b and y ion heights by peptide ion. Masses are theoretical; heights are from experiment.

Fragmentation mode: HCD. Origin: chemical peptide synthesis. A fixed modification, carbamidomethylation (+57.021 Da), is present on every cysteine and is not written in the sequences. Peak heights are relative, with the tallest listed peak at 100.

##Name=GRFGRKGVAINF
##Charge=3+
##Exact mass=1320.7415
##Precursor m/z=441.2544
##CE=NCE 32
mass	rel. int. (%)	annotation
166.086	44	y1
214.130	4	b2
280.129	7	y2
287.664	1	b5(2+)
351.712	2	b6(2+)
380.222	2	b7(2+)
429.756	11	b8(2+)
465.275	84	b9(2+)
521.817	42	b10(2+)
574.321	2	b5
578.839	100	b11(2+)
929.543	1	b9

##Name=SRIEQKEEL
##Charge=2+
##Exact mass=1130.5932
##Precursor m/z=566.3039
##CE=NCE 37
mass	rel. int. (%)	annotation
132.102	23	y1
244.140	26	b2
261.145	2	y2
357.224	12	b3
371.714	2	b6(2+)
436.235	66	b7(2+)
486.267	76	b4
500.757	37	b8(2+)
518.282	5	y4
614.326	100	b5
742.421	73	b6
775.383	2	y6
871.463	28	b7
1000.506	5	b8

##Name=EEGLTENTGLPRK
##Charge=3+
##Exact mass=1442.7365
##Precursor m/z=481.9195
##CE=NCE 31
mass	rel. int. (%)	annotation
147.113	4	y1
200.637	2	y3(2+)
259.092	5	b2
285.690	2	y5(2+)
303.214	1	y2
316.114	1	b3
336.214	3	y6(2+)
393.235	19	y7(2+)
400.267	46	y3
457.756	21	y8(2+)
508.280	100	y9(2+)
513.351	9	y4
564.822	8	y10(2+)
570.372	40	y5
593.333	33	y11(2+)
657.854	4	y12(2+)
671.420	26	y6
785.463	41	y7
914.505	10	y8
1015.553	5	y9

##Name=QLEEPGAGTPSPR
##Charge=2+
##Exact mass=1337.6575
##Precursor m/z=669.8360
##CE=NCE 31
mass	rel. int. (%)	annotation
175.119	3	y1
242.150	14	b2
272.172	1	y2
371.193	10	b3
420.222	31	y9(2+)
456.257	19	y4
500.235	7	b4
557.304	4	y5
614.326	15	y6
685.363	4	y7
742.384	11	y8
839.437	100	y9
968.480	19	y10
1097.522	25	y11
1210.606	2	y12

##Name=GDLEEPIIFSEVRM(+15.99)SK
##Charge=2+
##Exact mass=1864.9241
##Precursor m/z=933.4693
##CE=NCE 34
mass	rel. int. (%)	annotation
147.113	11	y1
173.056	6	b2
234.145	4	y2
286.140	72	b3
381.180	6	y3
415.182	43	b4
537.281	11	y4
544.225	19	b5
556.792	17	y9(2+)
613.334	9	y10(2+)
636.350	21	y5
641.278	13	b6
661.860	55	y11(2+)
726.382	15	y12(2+)
754.362	13	b7
765.392	9	y6
847.445	4	y14(2+)
852.424	55	y7
867.446	11	b8
999.493	94	y8
1112.577	60	y9
1225.661	11	y10
1322.714	100	y11
1451.756	17	y12

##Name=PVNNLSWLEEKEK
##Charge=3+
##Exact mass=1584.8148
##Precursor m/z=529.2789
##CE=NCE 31
mass	rel. int. (%)	annotation
147.113	16	y1
197.128	24	b2
276.155	9	y2
311.171	12	b3
331.671	3	y5(2+)
388.213	19	y6(2+)
404.250	18	y3
425.214	61	b4
481.253	14	y7(2+)
524.769	12	y8(2+)
533.293	35	y4
538.298	32	b5
581.311	5	y9(2+)
625.330	32	b6
638.333	7	y10(2+)
662.336	100	y5
695.354	46	y11(2+)
720.362	2	b12(2+)
744.888	20	y12(2+)
775.420	80	y6
811.410	12	b7
961.499	36	y7
1048.531	31	y8
1161.615	5	y9
1275.658	1	y10

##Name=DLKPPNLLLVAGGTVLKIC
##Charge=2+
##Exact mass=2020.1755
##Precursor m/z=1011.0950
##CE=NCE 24
mass	rel. int. (%)	annotation
179.048	3	y1
292.133	6	y2
357.213	8	b3
420.228	10	y3
454.266	4	b4
533.312	4	y4
632.380	2	y5
778.446	3	b7
801.485	2	b16(2+)
832.992	100	y16(2+)
847.471	4	y8
865.532	7	b17(2+)
891.530	3	b8
897.039	16	y17(2+)
918.508	7	y9
922.074	63	b18(2+)
953.582	36	y18(2+)
1004.614	3	b9
1017.576	6	y10
1103.682	7	b10
1130.660	4	y11
1174.719	5	b11
1243.744	2	y12
1488.878	4	b15
1567.924	2	y15
1601.963	7	b16
1664.977	31	y16
1730.057	2	b17

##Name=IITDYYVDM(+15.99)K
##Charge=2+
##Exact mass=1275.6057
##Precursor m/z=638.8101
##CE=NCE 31
mass	rel. int. (%)	annotation
147.113	5	y1
227.175	51	b2
294.148	37	y2
328.223	5	b3
409.175	31	y3
417.689	2	y6(2+)
443.250	3	b4
508.244	25	y4
606.313	2	b5
671.307	24	y5
834.370	26	y6
949.397	19	y7
1050.445	100	y8
1163.529	10	y9

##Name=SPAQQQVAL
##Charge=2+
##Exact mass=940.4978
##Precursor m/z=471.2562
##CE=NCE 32
mass	rel. int. (%)	annotation
132.102	67	y1
185.092	14	b2
203.139	44	y2
256.129	6	b3
384.188	29	b4
512.246	47	b5
640.305	100	b6
739.373	24	b7
810.410	6	b8

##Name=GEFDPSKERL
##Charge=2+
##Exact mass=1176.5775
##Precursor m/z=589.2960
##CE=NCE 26
mass	rel. int. (%)	annotation
187.071	34	b2
288.203	5	y2
334.140	10	b3
365.216	54	y6(2+)
417.246	6	y3
422.730	20	y7(2+)
449.167	18	b4
496.264	68	y8(2+)
523.749	9	b9(2+)
545.341	3	y4
546.219	2	b5
560.785	7	y9(2+)
632.373	8	y5
729.425	100	y6
844.452	19	y7
890.389	2	b8
991.521	13	y8